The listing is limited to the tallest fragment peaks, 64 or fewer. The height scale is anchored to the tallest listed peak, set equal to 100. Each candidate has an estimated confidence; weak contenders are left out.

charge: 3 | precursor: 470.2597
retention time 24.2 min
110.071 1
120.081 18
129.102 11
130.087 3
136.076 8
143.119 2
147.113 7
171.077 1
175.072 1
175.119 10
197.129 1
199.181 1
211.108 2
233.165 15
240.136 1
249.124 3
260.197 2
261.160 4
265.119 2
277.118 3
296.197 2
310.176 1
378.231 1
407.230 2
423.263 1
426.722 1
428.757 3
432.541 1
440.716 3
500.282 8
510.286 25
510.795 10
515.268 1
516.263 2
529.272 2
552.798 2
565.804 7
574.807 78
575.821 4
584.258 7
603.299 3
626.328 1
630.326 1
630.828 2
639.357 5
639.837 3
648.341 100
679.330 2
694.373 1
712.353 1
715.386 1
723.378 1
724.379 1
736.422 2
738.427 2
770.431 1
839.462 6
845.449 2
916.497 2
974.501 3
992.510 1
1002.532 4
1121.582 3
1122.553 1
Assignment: IFEYTVRPVER (99%)
Modifications: none
Molecular formula: C65H101N17O18
Mass error: +4.4 ppm
Intensity explained: 73%
Cleavages seen: 7 of 10
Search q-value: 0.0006
Protein: DUF58 domain-containing protein (Celly_0212, F0RGM2)
Peaks accounted for:
ion	m/z
imm. F	120.081
imm. Y	136.076
y1	175.119
PV internal	197.129
a2	233.165
FE-CO internal	249.124
b2	261.160
YT internal	265.119
FE internal	277.118
y6^2	378.231
y7^2	428.757
y4	500.282
y8^2	510.286
y9-H2O^2	565.804
y9^2	574.807
y5-NH3	639.357
y10^2	648.341
y6-NH3	738.427
y8-NH3	1002.532

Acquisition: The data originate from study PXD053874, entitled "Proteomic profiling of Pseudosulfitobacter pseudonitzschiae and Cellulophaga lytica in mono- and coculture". Species listed for the study: Cellulophaga lytica and Pseudosulfitobacter pseudonitzschiae. The sample: material: cells from agar colonies; medium: RMAR agar (1.2% agar). The proteins were cleaved with trypsin. Setup: Orbitrap Exploris 480, HCD.